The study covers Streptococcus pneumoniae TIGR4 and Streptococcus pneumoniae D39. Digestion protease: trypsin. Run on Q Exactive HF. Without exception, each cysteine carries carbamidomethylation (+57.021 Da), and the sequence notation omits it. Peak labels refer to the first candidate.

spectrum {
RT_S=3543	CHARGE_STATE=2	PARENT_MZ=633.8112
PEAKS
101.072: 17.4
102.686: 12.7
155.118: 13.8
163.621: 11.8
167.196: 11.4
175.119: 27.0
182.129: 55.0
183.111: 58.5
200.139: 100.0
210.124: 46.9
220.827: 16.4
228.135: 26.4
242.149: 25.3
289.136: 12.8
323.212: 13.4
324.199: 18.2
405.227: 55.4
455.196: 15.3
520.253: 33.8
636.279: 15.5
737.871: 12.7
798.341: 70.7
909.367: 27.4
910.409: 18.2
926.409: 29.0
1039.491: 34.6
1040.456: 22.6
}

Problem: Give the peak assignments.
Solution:
ion	m/z
a1	101.072
y1	175.119
a2	200.139
b2-H2O	210.124
b2	228.135
internal-LQ	242.149
y2-NH3	289.136
b3-H2O	323.212
y3	405.227
y7-NH3(2+)	455.196
y4	520.253
y6	798.341
y7-NH3	909.367
y7	926.409
y8	1039.491

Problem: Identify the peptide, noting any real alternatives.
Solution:
1. QVLQYDDVMR: 99%

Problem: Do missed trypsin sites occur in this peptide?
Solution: Zero missed sites.

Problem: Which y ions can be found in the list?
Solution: y1, y3, y4, y6, y7 and y8.

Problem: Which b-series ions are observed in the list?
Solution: b2.